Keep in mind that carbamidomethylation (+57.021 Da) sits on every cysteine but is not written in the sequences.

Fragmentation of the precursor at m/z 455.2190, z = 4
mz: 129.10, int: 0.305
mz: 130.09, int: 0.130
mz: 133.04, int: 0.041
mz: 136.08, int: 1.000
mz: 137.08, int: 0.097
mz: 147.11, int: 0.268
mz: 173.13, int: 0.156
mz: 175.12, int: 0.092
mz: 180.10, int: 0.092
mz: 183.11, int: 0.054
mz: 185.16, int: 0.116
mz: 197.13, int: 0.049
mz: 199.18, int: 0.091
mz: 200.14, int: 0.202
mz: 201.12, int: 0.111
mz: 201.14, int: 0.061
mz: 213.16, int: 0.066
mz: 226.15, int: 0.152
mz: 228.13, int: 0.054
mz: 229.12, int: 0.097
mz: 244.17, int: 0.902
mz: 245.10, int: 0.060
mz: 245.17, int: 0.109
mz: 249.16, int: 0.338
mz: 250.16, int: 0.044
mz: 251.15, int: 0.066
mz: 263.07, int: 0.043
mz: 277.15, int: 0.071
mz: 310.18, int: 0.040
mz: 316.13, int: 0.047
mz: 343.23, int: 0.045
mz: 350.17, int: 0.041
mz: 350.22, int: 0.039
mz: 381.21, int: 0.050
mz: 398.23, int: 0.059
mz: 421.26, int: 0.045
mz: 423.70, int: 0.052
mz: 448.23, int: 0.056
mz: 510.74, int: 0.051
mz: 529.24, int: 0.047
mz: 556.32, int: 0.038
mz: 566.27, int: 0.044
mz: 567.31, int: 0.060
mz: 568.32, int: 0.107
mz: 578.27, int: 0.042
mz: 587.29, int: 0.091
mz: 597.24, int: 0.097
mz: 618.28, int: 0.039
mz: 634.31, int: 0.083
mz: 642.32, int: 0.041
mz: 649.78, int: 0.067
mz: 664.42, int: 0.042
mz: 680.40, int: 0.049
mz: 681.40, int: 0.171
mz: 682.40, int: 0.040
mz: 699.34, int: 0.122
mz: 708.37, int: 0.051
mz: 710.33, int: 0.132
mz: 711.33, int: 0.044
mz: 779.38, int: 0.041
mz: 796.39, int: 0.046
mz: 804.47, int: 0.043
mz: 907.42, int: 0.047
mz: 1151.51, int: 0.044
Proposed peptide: VENVLSGLGEDASNEER
Estimated confidence: 80%
Alternative assignments: Y[Phospho]GRKVLLY[Phospho]LLS[Phospho]PR - 15%
The fragments do not clearly separate these candidates.
Ions assigned (top candidate): 175.12 = y_1+ | 229.12 = b_2+ | 343.23 = b_3+ | 529.24 = y_4-H2O+ | 634.31 = y_5+ | 642.32 = b_6+ | 681.40 = b_7-H2O+ | 699.34 = b_7+

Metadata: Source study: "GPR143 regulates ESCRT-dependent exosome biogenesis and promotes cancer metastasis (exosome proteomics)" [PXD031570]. Organism(s): Homo sapiens. Conditions of this sample: strain: MCF7; material: exosomes. The instrument was Q Exactive. Fragments were measured at unit resolution, so match them within 0.5 m/z.